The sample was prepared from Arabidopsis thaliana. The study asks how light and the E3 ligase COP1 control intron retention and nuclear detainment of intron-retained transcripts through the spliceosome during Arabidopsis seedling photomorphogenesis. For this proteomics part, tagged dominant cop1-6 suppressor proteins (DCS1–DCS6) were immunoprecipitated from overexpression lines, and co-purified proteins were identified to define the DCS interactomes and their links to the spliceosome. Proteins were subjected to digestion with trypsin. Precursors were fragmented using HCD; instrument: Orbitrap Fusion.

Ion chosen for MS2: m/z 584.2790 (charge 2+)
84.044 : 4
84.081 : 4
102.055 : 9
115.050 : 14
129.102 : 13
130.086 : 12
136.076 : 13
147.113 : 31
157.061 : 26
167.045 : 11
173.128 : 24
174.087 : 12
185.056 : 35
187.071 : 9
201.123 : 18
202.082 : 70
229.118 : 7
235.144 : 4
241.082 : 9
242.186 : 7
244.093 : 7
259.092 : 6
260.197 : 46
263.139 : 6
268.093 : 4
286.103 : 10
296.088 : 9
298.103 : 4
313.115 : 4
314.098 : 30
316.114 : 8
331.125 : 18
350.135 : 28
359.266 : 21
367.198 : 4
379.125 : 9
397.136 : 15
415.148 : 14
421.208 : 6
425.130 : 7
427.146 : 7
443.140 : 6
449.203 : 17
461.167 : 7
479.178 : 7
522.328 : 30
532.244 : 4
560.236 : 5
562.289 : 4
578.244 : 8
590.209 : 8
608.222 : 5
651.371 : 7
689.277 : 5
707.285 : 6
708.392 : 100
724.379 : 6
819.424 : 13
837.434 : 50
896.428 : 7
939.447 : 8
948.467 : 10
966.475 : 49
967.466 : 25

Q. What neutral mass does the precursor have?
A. 1166.543 Da, i.e. (m/z − 1.00728) × 2.

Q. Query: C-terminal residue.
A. Residue: lysine (K).

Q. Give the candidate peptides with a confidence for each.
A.
1. SNEEGEYVLK, very strong, 99%

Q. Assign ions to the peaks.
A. 84.04 -> E-H2O immonium, 84.08 -> K-NH3 immonium, 102.06 -> E immonium, 129.10 -> y1-H2O, 130.09 -> y1-NH3, 136.08 -> Y immonium, 147.11 -> y1, 174.09 -> a2, 185.06 -> b2-NH3, 187.07 -> int(EG), 202.08 -> b2, 235.14 -> int(YV-CO), 241.08 -> int(EE-H2O), 242.19 -> y2-H2O, 244.09 -> int(NE), 259.09 -> int(EE), 260.20 -> y2, 263.14 -> int(YV), 298.10 -> int(EEG-H2O), 313.12 -> b3-H2O, 314.10 -> b3-NH3, 316.11 -> int(EEG), 331.13 -> b3, 350.14 -> int(GEY), 359.27 -> y3, 443.14 -> b4-NH3, 449.20 -> int(GEYV), 479.18 -> int(EGEY), 522.33 -> y4, 651.37 -> y5, 708.39 -> y6, 819.42 -> y7-H2O, 837.43 -> y7, 948.47 -> y8-H2O, 966.48 -> y8

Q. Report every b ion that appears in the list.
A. b2 and b3.

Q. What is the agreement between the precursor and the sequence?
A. The deviation from the calculated m/z of 584.2800 is -1.8 ppm.

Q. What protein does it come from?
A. Serine/threonine-protein kinase STN7, chloroplastic (STN7, Q9S713), residues 158 to 167; it is shared, with other genes numbering 1.